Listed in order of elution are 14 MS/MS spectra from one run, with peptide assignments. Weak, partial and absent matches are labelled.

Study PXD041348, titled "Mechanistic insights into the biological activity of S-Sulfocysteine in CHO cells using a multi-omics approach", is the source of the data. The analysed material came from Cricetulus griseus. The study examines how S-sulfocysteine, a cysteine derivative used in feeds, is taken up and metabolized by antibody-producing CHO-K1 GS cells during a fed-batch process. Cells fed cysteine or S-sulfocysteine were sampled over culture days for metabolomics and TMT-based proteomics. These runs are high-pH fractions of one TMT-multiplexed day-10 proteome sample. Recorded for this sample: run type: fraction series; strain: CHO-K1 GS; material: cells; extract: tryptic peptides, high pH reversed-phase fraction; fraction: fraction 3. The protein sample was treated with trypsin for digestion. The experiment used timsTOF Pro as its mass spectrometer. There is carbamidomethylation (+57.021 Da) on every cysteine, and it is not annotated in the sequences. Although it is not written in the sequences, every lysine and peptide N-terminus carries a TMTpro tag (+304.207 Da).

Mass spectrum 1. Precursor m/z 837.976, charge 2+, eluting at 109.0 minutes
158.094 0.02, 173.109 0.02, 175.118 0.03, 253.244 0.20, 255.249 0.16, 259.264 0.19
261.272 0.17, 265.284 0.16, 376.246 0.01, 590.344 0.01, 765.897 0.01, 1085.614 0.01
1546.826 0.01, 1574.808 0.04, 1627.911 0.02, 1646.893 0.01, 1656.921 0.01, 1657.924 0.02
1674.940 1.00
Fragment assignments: 158.094 y1-NH3+ | 175.118 y1+ | 376.246 b1+ | 590.344 b3+ | 1085.614 y10+ | 1674.940 p+
Proposed sequence: AVDATVNQVLANR, probability 80%

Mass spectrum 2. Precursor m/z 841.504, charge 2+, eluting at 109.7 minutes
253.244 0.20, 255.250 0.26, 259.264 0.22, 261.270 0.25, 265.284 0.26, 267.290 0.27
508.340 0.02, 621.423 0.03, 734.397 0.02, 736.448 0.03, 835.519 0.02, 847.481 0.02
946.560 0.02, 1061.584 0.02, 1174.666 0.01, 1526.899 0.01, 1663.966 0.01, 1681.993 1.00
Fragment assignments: 508.340 y2+ | 621.423 y3+ | 734.397 b5+ | 736.448 y4+ | 835.519 y5+ | 847.481 b6+ | 946.560 b7+ | 1061.584 b8+ | 1174.666 b9+ | 1681.993 p+
Proposed sequence: GGSVELVDIGK, probability 90%

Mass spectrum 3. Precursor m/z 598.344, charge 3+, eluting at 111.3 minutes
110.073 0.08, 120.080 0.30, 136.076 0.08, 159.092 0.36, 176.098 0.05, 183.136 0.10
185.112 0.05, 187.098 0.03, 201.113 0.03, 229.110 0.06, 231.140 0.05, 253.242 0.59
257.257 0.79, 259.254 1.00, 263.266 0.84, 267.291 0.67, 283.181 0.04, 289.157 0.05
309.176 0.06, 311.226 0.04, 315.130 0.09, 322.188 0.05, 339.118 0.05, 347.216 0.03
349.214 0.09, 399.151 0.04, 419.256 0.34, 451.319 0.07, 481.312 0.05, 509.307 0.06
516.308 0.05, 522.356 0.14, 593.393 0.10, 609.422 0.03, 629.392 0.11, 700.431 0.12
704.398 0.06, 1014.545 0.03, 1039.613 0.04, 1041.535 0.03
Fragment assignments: 159.092 imm. W | 419.256 b1+ | 451.319 y1+ | 516.308 b2+ | 522.356 y2+ | 593.393 y3+ | 629.392 b3+ | 700.431 b4+ | 1014.545 b7+
Proposed sequence: NPLAQADWAAK, probability 99%

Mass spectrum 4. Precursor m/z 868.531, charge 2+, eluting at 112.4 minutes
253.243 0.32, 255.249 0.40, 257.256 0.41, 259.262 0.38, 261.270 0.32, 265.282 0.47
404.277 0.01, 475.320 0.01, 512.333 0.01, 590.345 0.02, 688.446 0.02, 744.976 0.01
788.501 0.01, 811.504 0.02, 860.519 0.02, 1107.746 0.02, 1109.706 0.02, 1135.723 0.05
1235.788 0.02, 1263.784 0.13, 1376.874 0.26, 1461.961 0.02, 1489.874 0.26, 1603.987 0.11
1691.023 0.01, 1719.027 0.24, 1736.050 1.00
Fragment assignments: 404.277 b1+ | 475.320 b2+ | 590.345 b3+ | 1135.723 b5+ | 1235.788 a6+ | 1263.784 b6+ | 1376.874 b7+ | 1603.987 b9+ | 1736.050 p+
Proposed sequence: VADKIQLINN, probability 90%

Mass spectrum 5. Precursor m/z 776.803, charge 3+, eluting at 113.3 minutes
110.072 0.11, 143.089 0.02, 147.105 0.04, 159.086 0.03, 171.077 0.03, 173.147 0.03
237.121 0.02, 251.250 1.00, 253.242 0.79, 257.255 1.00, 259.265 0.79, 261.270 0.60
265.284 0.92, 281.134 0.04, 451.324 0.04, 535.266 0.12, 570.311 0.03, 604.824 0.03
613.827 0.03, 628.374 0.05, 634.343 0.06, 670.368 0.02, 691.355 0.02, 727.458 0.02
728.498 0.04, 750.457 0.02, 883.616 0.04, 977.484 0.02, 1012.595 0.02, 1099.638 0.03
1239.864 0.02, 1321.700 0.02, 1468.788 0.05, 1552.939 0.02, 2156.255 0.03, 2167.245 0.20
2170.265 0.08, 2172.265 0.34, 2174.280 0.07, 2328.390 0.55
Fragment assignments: 451.324 y1+ | 535.266 b2+ | 634.343 b3+ | 691.355 b4+ | 883.616 y2+ | 977.484 b8+ | 2328.390 p+
Proposed sequence: DDVGTGAGLLEIKK, probability 90%

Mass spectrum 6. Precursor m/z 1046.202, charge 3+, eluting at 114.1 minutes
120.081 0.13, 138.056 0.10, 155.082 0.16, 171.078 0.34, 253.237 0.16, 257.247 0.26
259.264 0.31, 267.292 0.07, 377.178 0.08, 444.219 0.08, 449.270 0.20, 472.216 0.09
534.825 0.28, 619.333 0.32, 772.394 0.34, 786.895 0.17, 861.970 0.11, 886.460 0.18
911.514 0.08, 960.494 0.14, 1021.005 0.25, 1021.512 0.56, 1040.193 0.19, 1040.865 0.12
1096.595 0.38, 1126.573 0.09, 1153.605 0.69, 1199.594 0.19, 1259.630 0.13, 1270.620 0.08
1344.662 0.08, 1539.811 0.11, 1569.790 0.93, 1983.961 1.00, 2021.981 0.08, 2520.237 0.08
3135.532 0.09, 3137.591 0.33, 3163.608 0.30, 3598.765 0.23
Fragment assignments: 120.081 imm. F | 155.082 internal GP | 171.078 internal P(+15.99)G | 449.270 b2+ | 472.216 y4-NH3+ | 619.333 b4+ | 772.394 y7+ | 886.460 b7+ | 1021.005 y21++ | 1021.512 y21++ 13C | 1040.193 p-H2O+++ | 1096.595 b9+ | 1153.605 b10+ | 1199.594 y12+ | 1259.630 y26++ | 1344.662 y28++ | 1569.790 y16+ | 1983.961 y20+
Proposed sequence: GSP(+15.99)GPP(+15.99)GPIGPP(+15.99)GFP(+15.99)GTVGSP(+15.99)GLP(+15.99)GLQGER, probability 35%

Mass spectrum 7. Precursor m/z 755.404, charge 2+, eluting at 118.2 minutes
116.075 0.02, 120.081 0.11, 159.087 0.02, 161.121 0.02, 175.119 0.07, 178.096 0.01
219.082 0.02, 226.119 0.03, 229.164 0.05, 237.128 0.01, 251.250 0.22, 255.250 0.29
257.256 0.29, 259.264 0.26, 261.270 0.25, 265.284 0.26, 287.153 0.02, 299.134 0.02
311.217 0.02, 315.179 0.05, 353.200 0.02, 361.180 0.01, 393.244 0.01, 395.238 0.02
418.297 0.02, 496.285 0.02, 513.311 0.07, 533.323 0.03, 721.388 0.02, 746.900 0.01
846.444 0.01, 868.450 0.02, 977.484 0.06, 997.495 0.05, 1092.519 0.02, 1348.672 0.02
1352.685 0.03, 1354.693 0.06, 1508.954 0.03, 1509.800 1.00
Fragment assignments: 120.081 imm. F | 175.119 y1+ | 418.297 b1+ | 496.285 y4-NH3+ | 513.311 y4+ | 533.323 b2+ | 721.388 b4+ | 746.900 p-NH3++ | 846.444 y7+ | 868.450 b5+ | 977.484 y8+ | 997.495 b6+ | 1092.519 y9+ | 1509.800 p+
Proposed sequence: LDMGFEPQIR, probability 90%

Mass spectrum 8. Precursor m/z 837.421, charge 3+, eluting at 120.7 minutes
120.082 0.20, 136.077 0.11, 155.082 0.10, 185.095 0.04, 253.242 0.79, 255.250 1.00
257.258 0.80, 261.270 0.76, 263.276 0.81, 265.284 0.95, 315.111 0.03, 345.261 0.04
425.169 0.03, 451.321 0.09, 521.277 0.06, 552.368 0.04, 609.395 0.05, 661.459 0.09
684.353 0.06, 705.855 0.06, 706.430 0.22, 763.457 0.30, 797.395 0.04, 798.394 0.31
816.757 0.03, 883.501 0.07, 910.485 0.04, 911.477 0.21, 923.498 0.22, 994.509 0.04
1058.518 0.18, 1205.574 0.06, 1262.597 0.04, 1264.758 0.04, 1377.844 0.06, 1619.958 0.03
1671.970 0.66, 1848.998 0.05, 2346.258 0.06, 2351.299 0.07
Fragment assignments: 120.082 imm. F | 136.077 imm. Y | 315.111 internal CGP | 451.321 y1+ | 552.368 y2+ | 609.395 y3+ | 684.353 b3+ | 706.430 y4+ | 763.457 y5+ | 798.394 b4+ | 911.477 b5+ | 923.498 y6+ | 1058.518 b6+ | 1205.574 b7+ | 1262.597 b8+
Proposed sequence: SEYNIM(+15.99)FGPDICGPGTK, probability 99%

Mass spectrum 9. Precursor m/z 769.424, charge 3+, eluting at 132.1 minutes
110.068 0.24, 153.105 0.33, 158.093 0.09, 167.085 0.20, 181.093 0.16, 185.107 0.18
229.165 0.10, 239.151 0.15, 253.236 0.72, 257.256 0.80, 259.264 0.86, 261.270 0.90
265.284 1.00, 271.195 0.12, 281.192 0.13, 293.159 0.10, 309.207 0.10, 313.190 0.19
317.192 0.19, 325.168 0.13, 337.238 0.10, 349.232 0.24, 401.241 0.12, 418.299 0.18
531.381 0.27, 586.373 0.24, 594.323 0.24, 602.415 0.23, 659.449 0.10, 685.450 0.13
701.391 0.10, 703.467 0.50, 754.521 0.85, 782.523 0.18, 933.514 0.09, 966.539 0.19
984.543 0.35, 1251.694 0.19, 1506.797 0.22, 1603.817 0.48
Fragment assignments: 158.093 y1-NH3+ | 418.299 b1+ | 531.381 b2+ | 586.373 y5+ | 602.415 b3+ | 685.450 b4-H2O+ | 701.391 y6+ | 703.467 b4+ | 782.523 b5-H2O+ | 966.539 y9-H2O+ | 984.543 y9+ | 1251.694 b9+ | 1506.797 b12+ | 1603.817 y15+
Proposed sequence: ILATPPQED(-18.01)APSVDIANIR, probability 50%; alternatively ILATPPQE(-18.01)DAPSVDIANIR, probability 35%

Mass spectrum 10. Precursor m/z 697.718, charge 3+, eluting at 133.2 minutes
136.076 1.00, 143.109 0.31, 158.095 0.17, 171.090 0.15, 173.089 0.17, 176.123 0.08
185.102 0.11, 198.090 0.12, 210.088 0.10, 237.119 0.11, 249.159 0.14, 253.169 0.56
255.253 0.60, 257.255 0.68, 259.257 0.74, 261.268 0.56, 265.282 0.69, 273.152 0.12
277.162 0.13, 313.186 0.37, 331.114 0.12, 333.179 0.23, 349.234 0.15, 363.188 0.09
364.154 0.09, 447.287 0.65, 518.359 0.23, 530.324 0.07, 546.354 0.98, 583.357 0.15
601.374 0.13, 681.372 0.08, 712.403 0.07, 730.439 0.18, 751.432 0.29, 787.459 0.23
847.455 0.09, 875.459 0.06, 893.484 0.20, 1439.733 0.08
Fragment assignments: 136.076 imm. Y | 447.287 b2+ | 518.359 a3+ | 530.324 y4+ | 546.354 b3+ | 583.357 y5-H2O+ | 712.403 y6-H2O+ | 730.439 b5+ | 787.459 b6+ | 875.459 y7-H2O+
Proposed sequence: AAVPSGAST(-18.01)GIYEALELR, probability 20%; alternatively AAVPSGAS(-18.01)TGIYEALELR, probability 15%

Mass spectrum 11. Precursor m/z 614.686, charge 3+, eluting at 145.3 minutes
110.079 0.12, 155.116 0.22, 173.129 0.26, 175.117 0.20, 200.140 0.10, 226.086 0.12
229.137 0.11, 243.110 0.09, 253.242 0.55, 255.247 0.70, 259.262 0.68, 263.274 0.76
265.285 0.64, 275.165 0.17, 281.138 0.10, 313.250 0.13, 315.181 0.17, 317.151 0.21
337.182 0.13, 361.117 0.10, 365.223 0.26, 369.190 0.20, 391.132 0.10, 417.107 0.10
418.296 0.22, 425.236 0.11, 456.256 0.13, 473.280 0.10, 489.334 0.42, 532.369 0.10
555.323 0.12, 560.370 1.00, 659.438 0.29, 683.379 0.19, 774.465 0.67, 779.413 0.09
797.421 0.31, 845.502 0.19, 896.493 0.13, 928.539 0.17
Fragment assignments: 175.117 y1+ | 418.296 b1+ | 456.256 y4+ | 489.334 b2+ | 555.323 y5+ | 560.370 b3+ | 659.438 b4+ | 683.379 y6+ | 774.465 b5+ | 797.421 y7+ | 845.502 b6+ | 896.493 y8+ | 928.539 b7-H2O+
Proposed sequence: LAAVDATVNQVLAN(-17.03)R, probability 55%; alternatively LAAVDATVNQ(-17.03)VLANR, probability 10%; alternatively LAAVDATVN(-17.03)QVLANR, probability 5%

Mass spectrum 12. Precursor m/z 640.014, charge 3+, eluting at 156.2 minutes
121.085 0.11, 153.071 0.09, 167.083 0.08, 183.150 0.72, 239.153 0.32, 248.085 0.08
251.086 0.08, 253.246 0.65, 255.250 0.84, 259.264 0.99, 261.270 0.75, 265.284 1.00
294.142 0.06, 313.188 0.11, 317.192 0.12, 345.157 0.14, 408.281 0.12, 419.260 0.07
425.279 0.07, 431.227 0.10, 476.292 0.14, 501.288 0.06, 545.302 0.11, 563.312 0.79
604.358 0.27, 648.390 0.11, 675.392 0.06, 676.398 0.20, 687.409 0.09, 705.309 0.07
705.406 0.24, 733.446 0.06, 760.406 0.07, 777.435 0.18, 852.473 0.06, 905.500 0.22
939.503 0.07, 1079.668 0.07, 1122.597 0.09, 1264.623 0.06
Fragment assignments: 248.085 y2+ | 419.260 b1+ | 545.302 b3-H2O+ | 563.312 b3+ | 676.398 b4+ | 760.406 b5-NH3+ | 777.435 b5+ | 905.500 b6+
Proposed sequence: NGSITQIPILTMPND, probability 75%

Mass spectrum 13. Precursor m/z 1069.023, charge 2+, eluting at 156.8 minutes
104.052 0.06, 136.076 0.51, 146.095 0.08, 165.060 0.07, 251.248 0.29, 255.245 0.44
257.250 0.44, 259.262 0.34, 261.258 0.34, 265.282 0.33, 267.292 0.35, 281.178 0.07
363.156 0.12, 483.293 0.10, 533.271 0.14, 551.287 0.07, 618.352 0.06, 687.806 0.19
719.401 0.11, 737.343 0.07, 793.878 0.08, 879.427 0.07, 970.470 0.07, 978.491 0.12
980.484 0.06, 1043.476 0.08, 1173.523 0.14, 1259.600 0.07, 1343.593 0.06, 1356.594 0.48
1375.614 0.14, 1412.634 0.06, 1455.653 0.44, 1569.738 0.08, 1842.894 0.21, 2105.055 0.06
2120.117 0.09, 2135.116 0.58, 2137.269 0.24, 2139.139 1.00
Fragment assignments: 104.052 imm. M | 136.076 imm. Y | 483.293 internal IQQL | 533.271 y4-H2O+ | 551.287 y4+ | 618.352 b4+ | 719.401 b5+ | 879.427 b6+ | 1173.523 b8+ | 1356.594 b10-H2O+ | 1455.653 b11-H2O+ | 1569.738 b12-NH3+ | 1842.894 b14+
Proposed sequence: NAGATCYMNSVIQQLY, probability 90%

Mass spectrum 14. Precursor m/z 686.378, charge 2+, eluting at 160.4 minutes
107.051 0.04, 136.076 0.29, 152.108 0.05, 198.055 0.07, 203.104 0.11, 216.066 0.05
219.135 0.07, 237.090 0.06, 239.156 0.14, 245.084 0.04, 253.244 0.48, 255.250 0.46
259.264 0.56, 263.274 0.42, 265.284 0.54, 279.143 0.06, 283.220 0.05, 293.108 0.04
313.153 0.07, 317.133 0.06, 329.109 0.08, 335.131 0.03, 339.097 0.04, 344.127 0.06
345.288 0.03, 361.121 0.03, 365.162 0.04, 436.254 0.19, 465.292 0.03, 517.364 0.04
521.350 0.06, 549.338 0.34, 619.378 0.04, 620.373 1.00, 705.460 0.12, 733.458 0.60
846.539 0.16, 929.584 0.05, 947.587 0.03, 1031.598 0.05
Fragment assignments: 136.076 imm. Y | 436.254 b1+ | 549.338 b2+ | 620.373 b3+ | 705.460 a4+ | 733.458 b4+ | 846.539 b5+ | 929.584 b6-H2O+ | 947.587 b6+
Proposed sequence: MIAILTENY, probability 98%